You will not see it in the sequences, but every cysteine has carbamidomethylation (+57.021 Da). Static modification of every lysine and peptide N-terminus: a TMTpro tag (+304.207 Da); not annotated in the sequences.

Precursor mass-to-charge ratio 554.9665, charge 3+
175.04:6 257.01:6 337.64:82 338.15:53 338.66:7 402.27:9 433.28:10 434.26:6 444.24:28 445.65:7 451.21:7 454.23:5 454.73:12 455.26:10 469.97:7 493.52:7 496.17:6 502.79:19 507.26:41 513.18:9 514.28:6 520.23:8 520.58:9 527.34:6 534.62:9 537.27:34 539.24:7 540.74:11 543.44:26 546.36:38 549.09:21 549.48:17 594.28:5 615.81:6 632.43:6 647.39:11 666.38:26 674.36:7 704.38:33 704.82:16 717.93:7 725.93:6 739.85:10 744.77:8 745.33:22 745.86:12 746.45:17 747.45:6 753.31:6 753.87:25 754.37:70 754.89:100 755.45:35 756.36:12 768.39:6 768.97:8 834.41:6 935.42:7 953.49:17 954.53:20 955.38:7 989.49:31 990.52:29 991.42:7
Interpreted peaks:
- 175.04: y1
- 402.27: y3
- 674.36: y7
- 337.64: y7^2+
- 537.27: y12^2+
- 647.39: b4
- 989.49: b8
- 745.33: b14^2+
- 455.26: y4-H2O
- 549.09: precursor-H2O^3+
Call: EGVGVGADGSGAARR [0.99]
Theoretical neutral mass: 1661.8770 Da
Intensity explained: 21%
Bonds covered: 5 of 14
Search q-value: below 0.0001
Protein: Monooxygenase (KY5_6676, A0A291QJQ1)
Protein's organism: Streptomyces formicae

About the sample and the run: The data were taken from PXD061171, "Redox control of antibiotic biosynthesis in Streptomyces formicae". Taxon: Streptomyces formicae. Sample details: material: whole-cell biomass; medium: SFM agar; time: 5 days growth. Protein cleavage by trypsin. Instrument: Orbitrap Eclipse; fragmentation: CID. The fragment scans are low resolution (about ±0.5 m/z).